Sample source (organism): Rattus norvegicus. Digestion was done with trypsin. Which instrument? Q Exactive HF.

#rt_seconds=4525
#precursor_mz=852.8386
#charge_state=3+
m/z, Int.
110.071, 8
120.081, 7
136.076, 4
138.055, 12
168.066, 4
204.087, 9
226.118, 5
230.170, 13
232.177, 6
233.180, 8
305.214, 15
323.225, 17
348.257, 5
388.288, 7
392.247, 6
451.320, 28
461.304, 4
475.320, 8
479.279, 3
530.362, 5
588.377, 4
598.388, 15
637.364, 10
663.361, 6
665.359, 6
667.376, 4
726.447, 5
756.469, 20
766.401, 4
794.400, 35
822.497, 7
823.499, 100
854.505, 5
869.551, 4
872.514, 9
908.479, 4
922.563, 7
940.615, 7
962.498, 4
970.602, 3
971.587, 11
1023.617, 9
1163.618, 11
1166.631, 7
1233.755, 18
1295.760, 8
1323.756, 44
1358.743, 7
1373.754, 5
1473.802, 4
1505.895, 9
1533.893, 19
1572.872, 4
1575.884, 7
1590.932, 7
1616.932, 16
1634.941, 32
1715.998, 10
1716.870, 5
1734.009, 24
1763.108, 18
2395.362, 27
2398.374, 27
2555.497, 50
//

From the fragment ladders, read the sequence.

Taking the precursor at m/z 852.8386 with its charge of 3+, we get a neutral mass of 2555.494 Da.

y fragments, read from the C-terminus, starting with one water and one proton (19.018):
y1 451.320: +432.302 = K(+304.21)
y2 598.388: +147.068 = F
y3 726.447: +128.059 = Q
y4 823.499: +97.052 = P
y5 922.563: +99.064 = V
y6 1023.617: +101.054 = T
y8 1233.755: +210.138 = possibly L/I + P
y10 1763.108: +529.353 = possibly K(+304.21) + P
Spacing between the final y ion and MH+: 793.39 = a gap (residues unknown)

b series, read from the N-terminus, beginning at a proton (1.007):
b1 392.247: +391.240 = S with the terminal +304.21
b2 479.279: +87.032 = S
b3 665.359: +186.080 = W
b4 794.400: +129.041 = E
b6 1323.756: +529.356 = possibly K(+304.21) + P
b8 1533.893: +210.137 = possibly L/I + P
b9 1634.941: +101.048 = T
b10 1734.009: +99.068 = V

The steps fix [TMTpro]-SSWE{529.356}{210.137}TVPQFK[TMTpro], where a mass stands for residues that they leave open.

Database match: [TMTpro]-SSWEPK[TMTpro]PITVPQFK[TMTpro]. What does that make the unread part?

PK[TMTpro] accounts for the 529.356 gap (calc. 529.355).
PI accounts for the 210.137 gap (calc. 210.137).
The whole peptide comes to 2555.493 Da, against 2555.494 measured.

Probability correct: 99%
Peak labels: y4 823.499, b6 1323.756, b4 794.400, b9 1634.941, y1 451.320, b10 1734.009, b8 1533.893, y10 1763.108, y8 1233.755, b9-18 1616.932, y2 598.388, tag ion 305.214, b10-18 1715.998, a3 637.364, y6 1023.617, a8 1505.895, a6 1295.760, Imm-F 120.081, internal PK[TMTpro]PITV 940.615, y5 922.563, b3 665.359, b1 392.247, internal PK[TMTpro] 530.362, internal PQ 226.118, y3 726.447, a4 766.401, b2 479.279